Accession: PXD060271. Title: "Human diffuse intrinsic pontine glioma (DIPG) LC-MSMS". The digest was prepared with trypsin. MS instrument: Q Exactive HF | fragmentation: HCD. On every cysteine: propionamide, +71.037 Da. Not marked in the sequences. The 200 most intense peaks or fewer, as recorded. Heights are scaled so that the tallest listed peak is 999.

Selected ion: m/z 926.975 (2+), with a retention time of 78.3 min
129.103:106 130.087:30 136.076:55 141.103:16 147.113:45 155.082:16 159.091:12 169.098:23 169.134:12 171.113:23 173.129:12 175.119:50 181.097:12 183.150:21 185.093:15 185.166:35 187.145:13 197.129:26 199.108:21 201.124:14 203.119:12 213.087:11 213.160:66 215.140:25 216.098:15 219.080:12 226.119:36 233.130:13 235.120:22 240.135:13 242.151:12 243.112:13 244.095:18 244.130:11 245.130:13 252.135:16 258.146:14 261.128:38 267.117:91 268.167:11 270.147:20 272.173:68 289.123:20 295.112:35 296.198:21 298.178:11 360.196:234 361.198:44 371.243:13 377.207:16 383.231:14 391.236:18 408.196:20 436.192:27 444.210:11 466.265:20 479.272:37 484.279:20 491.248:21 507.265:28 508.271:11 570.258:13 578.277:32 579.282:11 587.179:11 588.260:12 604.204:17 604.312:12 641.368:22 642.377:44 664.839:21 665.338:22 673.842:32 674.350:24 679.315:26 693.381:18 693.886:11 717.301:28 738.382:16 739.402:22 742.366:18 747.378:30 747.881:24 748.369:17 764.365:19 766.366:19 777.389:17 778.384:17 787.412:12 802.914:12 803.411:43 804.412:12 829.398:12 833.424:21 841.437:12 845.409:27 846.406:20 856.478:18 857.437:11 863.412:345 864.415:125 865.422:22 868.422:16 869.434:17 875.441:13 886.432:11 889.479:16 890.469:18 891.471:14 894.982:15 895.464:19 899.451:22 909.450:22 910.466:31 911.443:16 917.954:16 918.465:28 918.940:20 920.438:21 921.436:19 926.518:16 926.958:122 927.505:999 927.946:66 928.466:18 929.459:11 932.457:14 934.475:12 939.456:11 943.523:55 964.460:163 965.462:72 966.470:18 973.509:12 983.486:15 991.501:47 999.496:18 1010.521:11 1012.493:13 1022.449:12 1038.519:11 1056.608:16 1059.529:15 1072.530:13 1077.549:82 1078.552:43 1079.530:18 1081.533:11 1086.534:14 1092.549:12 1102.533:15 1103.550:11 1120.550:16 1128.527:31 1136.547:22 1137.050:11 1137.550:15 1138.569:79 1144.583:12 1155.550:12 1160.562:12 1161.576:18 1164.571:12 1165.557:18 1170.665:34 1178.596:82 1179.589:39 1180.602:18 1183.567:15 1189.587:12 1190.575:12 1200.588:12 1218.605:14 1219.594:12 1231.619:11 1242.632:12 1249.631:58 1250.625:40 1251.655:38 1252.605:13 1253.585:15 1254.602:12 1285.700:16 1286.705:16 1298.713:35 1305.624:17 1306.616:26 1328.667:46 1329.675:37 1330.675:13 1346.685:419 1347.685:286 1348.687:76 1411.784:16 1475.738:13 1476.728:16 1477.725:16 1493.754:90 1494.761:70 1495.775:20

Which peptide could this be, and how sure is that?
1) VLM(ox)FPATLTPSTSSQEK (confident, 99%)

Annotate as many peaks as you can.
y1 (147.11) | y4 (491.25) | y5 (578.28) | y7 (766.37) | y8 (863.41) | y9 (964.46) | y10 (1077.55) | y11 (1178.60) | y12 (1249.63) | y13 (1346.69) | y13^2+ (673.84) | y14 (1493.75) | y14^2+ (747.38) | b2 (213.16) | b3 (360.20) | b4 (507.27) | b5 (604.31) | b8 (889.48) | y1-18 (129.10) | y1-17 (130.09) | y2-18 (258.15) | y8-18 (845.41) | y10-18 (1059.53) | y11-17 (1161.58) | y12-18 (1231.62) | y13-18 (1328.67) | y13-18^2+ (664.84) | y13-17^2+ (665.34) | y14-18 (1475.74) | y14-17 (1476.73) | y14-18^2+ (738.38) | b3-64 (296.20) | a2 (185.17) | a4 (479.27) | p-17^2+ (918.47) | internal-PA-28 (141.10) | internal-PA (169.10) | internal-TP-28 (171.11) | internal-TP-18 (181.10) | internal-PS (185.09) | internal-TL-28 (187.15) | internal-TL-18 (197.13) | internal-TP (199.11) | internal-TL (215.14) | internal-SQ (216.10) | internal-FP (245.13) | internal-PAT-18 (252.14) | internal-LM(ox) (261.13) | internal-M(ox)F-28 (267.12) | internal-PAT (270.15) | internal-M(ox)F (295.11) | internal-PATL (383.23) | internal-LM(ox)F (408.20) | internal-PATLT (484.28) | internal-PSTSSQ (588.26) | b3 isotope (361.20) | b4 isotope (508.27) | y5 isotope (579.28) | y13^2+ isotope (674.35) | y14^2+ isotope (747.88) | y8-18 isotope (846.41) | y8 isotope (864.42) | y8 2nd isotope (865.42) | y9 isotope (965.46) | y9 2nd isotope (966.47) | y10 isotope (1078.55) | y11 isotope (1179.59) | y11 2nd isotope (1180.60) | y12 isotope (1250.63) | y13-18 isotope (1329.68) | y13-18 2nd isotope (1330.68) | y13 isotope (1347.69) | y13 2nd isotope (1348.69) | y14-17 isotope (1477.73) | y14 isotope (1494.76) | y14 2nd isotope (1495.78)

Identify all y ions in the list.
y1, y4, y5, y7, y8, y9, y10, y11, y12, y13 and y14.